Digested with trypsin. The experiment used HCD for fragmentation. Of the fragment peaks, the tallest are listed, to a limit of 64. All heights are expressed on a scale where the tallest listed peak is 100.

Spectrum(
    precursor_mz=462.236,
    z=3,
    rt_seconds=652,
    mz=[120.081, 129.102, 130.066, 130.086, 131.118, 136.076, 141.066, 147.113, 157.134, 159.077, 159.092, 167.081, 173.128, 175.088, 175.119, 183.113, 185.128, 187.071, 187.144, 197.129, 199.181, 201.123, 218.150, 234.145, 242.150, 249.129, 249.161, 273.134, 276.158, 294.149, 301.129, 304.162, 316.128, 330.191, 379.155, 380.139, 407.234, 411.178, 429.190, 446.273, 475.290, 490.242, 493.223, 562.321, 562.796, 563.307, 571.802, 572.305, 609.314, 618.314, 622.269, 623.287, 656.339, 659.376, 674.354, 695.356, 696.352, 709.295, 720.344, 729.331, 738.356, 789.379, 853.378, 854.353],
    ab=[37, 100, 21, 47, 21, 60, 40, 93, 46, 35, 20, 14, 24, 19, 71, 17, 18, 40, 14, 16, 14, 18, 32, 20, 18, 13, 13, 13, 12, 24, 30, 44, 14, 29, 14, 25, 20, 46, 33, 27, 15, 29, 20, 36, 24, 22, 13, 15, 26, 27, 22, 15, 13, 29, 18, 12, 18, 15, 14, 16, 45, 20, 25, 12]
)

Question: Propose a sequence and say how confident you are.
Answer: QMHLESPSLQSK - confident, 99%

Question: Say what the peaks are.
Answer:
147.113  y1 +K
234.145  y2 +S
475.290  y4 +LQ
562.321  y5 +S
659.376  y6 +P
330.191  y6++
563.307  y10++
129.102  y1-H2O
130.086  y1-NH3
379.155  b3-H2O
380.139  b3-NH3
493.223  b4-NH3
622.269  b5-NH3
709.295  b6-NH3

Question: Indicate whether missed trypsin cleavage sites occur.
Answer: No missed sites.